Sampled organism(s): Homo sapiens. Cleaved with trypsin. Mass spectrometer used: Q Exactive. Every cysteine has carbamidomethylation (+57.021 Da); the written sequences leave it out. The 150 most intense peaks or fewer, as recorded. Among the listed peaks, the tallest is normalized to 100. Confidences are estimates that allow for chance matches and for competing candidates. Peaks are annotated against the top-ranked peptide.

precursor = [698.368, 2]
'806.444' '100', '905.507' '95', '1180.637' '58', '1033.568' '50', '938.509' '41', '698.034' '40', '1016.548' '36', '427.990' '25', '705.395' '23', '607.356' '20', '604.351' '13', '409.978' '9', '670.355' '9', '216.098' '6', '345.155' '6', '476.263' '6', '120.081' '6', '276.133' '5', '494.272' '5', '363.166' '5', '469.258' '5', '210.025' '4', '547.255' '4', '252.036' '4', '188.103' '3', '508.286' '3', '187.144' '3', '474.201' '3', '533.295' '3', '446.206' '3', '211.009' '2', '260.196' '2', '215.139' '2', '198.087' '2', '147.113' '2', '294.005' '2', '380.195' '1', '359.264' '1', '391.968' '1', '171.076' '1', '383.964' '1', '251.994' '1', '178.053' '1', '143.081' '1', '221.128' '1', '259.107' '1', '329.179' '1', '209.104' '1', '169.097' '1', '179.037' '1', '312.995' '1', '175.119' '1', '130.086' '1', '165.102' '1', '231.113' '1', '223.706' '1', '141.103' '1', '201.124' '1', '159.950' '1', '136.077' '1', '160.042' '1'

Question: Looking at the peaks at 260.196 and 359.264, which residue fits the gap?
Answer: It works out to 99.068, which fits valine (V) (residue mass 99.068).

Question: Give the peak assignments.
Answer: Imm-F at 120.081 | y1-NH3 at 130.086 | y1 at 147.113 | a2 at 188.103 | b2-H2O at 198.087 | internal VT at 201.124 | b2 at 216.098 | internal MV at 231.113 | y2 at 260.196 | internal FQ at 276.133 | internal QVT at 329.179 | b3-H2O at 345.155 | y3 at 359.264 | b3 at 363.166 | b4-NH3 at 474.201 | y10-H2O++ at 508.286 | y6 at 604.351 | y7 at 705.395 | y8 at 806.444 | y9 at 905.507 | y10-NH3 at 1016.548 | y10 at 1033.568 | y11 at 1180.637

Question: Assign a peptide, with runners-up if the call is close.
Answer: NTFQVTTGGMVLK
Certainty: firm

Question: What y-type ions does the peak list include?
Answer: y1, y2, y3, y6, y7, y8, y9, y10 and y11.

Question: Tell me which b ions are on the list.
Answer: b2 and b3.